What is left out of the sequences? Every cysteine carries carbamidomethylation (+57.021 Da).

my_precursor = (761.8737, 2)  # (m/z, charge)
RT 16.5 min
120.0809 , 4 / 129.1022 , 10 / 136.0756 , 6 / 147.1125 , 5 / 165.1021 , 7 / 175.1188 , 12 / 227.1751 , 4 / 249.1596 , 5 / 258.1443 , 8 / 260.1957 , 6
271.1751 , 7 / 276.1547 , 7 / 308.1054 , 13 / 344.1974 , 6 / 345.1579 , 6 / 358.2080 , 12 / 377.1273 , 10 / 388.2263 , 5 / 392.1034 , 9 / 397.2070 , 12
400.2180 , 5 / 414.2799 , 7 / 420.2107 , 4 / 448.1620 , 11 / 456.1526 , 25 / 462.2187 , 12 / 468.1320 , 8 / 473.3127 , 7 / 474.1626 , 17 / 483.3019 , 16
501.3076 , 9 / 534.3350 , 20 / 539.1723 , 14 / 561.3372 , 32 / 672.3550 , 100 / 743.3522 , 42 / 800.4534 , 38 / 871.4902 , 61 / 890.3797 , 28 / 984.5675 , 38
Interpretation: FCCAIAKPLADEK
P(correct): 0.99
Precursor error: +0.6 ppm; Protein: H/ACA ribonucleoprotein complex subunit 2 (PPAR00522_LOCUS16426, A0A7S0VCD9); Observed mass: 1521.733 Da; Order not fixed by the main ion series: F1-C2, P8-L9, A10-D11
Matched peaks:
- F immonium, 120.0809
- y1-H2O, 129.1022
- y1, 147.1125
- y2-H2O, 258.1443
- y2, 276.1547
- b2, 308.1054
- int(CAI), 345.1579
- int(CCA), 392.1034
- int(PLAD), 397.2070
- y4, 462.2187
- b3, 468.1320
- b4, 539.1723
- y6, 672.3550
- y7, 800.4534
- y8, 871.4902
- y9, 984.5675

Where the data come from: Species sampled: Polytomella sp. SAG 198.80. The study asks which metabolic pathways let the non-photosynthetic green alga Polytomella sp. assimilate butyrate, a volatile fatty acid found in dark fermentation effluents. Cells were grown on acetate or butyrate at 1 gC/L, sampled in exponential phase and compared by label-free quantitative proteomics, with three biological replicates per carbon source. Recorded for this sample: strain: SAG 198.80; material: cells; medium: HAP medium with acetate (1 gC/L); time: exponential growth phase. Proteolytic enzyme: trypsin. Measurements were performed with Q Exactive HF as the instrument.